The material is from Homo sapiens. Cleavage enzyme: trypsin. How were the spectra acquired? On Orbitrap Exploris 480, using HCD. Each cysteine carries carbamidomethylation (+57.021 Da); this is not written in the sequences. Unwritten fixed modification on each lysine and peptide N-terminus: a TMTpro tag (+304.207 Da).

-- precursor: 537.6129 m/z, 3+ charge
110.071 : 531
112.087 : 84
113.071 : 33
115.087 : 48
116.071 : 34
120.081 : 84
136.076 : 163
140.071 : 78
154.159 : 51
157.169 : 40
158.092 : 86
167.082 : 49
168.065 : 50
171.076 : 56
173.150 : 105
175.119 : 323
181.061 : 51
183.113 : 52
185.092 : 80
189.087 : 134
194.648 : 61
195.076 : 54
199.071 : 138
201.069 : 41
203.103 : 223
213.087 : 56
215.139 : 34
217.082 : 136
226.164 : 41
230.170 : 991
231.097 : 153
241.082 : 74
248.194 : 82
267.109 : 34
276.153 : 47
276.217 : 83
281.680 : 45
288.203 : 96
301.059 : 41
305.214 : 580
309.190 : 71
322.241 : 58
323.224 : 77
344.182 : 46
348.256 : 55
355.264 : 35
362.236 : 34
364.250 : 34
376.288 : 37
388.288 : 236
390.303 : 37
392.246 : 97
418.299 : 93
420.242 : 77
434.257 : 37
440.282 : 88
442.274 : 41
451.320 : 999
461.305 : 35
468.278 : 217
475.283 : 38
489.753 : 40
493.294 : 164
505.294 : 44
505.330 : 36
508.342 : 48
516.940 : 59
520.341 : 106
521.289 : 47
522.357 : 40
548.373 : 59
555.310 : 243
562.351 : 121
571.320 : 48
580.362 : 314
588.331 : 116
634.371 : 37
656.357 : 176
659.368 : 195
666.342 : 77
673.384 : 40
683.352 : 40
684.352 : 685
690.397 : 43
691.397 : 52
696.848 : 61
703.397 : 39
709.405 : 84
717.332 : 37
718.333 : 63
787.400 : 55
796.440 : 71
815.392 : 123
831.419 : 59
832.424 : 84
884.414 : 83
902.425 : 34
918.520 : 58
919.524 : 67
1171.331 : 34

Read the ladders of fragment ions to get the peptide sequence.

The neutral mass of the precursor (m/z 537.6129, 3+) is 1609.817 Da.

y-ion series, C-terminus onward, starting at 19.018 (water plus a proton):
y1 451.320: +432.302 = K(+304.21)
y2 580.362: +129.042 = E
y3 709.405: +129.043 = E
y4 796.440: +87.035 = S
Gap from the last y ion to MH+: 814.38 = a stretch of undetermined residues

b ladder, read from the N-terminal end, beginning with a proton (1.007):
b1 468.278: +467.271 = Y with the terminal +304.21
b2 555.310: +87.032 = S
b3 684.352: +129.042 = E
b4 815.392: +131.040 = M
b5 902.425: +87.033 = S
(MH+ - H2O) less the final b ion: 690.39 = a stretch of undetermined residues

Result: YSEMSEEK, 1609.815 Da (calculated).

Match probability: 99%
Ion assignments:
m/z 136.076: immonium Y
m/z 226.164: y1²⁺
m/z 281.680: y2-H2O²⁺
m/z 305.214: tag ion
m/z 440.282: a1
m/z 451.320: y1
m/z 468.278: b1
m/z 555.310: b2
m/z 562.351: y2-H2O
m/z 580.362: y2
m/z 656.357: a3
m/z 666.342: b3-H2O
m/z 684.352: b3
m/z 691.397: y3-H2O
m/z 709.405: y3
m/z 787.400: a4
m/z 796.440: y4
m/z 815.392: b4
m/z 884.414: b5-H2O
m/z 902.425: b5